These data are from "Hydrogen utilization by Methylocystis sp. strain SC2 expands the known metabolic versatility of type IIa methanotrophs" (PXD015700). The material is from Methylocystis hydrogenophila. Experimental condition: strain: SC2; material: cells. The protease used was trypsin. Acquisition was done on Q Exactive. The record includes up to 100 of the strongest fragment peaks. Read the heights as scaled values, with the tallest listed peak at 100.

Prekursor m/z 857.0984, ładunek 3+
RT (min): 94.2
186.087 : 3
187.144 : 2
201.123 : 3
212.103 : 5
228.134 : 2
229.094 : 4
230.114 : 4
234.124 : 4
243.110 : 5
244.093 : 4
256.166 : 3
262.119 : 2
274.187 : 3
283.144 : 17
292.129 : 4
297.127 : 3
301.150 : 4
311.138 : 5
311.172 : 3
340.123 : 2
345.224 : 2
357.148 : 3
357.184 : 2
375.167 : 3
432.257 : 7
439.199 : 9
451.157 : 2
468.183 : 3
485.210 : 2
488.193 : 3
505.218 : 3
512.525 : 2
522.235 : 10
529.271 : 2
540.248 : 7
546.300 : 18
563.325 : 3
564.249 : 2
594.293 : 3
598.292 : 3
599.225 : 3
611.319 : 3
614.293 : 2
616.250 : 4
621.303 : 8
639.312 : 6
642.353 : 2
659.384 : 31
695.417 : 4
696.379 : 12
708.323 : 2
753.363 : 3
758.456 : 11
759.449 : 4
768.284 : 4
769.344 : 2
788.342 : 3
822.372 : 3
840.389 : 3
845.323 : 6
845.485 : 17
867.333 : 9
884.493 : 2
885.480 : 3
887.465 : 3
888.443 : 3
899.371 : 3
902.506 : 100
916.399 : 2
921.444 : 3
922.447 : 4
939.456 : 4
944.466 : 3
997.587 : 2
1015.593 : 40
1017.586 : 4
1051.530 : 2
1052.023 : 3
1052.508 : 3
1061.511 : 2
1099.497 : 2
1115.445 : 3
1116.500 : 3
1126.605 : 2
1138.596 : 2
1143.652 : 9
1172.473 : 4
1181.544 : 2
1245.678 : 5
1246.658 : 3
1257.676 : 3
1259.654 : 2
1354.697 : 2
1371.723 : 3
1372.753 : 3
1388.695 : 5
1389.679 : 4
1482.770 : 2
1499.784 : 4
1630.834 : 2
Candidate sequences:
1) FYQTVNSVMGANNQLGSVLNSAVR (prob. 0.99)
Molecular formula: C110H177N33O36S
Monoisotopic mass: 2568.2755 Da
Share of listed intensity explained: 70%
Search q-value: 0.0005
Stretches of unproven order: F1-Y2, G10-A11, V23-R24
Peaks accounted for:
* 186.087 = int AN
* 201.123 = int TV
* 212.103 = int QT-H2O
* 228.134 = int LN
* 229.094 = int NN
* 230.114 = int QT
* 243.110 = int NQ
* 274.187 = y2
* 283.144 = a2
* 292.129 = int YQ
* 301.150 = int VNS
* 311.138 = b2
* 345.224 = y3
* 375.167 = int SVMG
* 432.257 = y4
* 439.199 = b3
* 522.235 = b4-H2O
* 529.271 = y5-NH3
* 540.248 = b4
* 546.300 = y5
* 563.325 = y11-H2O²⁺
* 611.319 = a5
* 621.303 = b5-H2O
* 639.312 = b5
* 642.353 = y6-NH3
* 659.384 = y6
* 753.363 = b6
* 758.456 = y7
* 822.372 = b7-H2O
* 840.389 = b7
* 845.485 = y8
* 884.493 = y9-H2O
* 885.480 = y9-NH3
* 902.506 = y9
* 921.444 = b8-H2O
* 922.447 = b8-H2O+i
* 939.456 = b8
* 997.587 = y10-H2O
* 1015.593 = y10
* 1143.652 = y11
* 1181.544 = b11-NH3
* 1257.676 = y12
* 1354.697 = y13-NH3
* 1371.723 = y13
* 1482.770 = y15-NH3
* 1499.784 = y15
* 1630.834 = y16